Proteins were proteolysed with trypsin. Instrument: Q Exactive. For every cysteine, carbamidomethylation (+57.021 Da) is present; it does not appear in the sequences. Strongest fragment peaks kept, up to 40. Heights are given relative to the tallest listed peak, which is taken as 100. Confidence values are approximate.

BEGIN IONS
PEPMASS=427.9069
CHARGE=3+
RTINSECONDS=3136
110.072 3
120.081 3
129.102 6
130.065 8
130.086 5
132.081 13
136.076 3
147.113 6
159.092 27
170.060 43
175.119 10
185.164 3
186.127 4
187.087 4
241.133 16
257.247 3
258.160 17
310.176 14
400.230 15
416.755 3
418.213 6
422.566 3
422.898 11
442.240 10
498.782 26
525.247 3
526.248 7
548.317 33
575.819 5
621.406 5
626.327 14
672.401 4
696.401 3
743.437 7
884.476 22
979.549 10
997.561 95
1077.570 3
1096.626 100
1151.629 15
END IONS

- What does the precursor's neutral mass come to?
  M = (m/z − 1.00728) × 3 = 1280.699 Da.

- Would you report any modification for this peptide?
  Nope.

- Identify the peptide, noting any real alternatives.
  WVLTRPEPQR
Reliability: secure, 99%

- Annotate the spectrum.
    159.092 W immonium
  175.119 y1
  258.160 a2
  400.230 y3
  442.240 y7++
  498.782 y8++
  548.317 y9++
  626.327 y5

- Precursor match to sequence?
  Theoretical m/z 427.9069; mass error -0.1 ppm.

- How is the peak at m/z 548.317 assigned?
  The signal at m/z 548.317 corresponds to y9++, namely the last 9 residues (VLTRPEPQR), charge 2+.

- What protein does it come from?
  Dynein-1, subspecies f (Dhc98D, Q9VAV5), residues 2808 to 2817.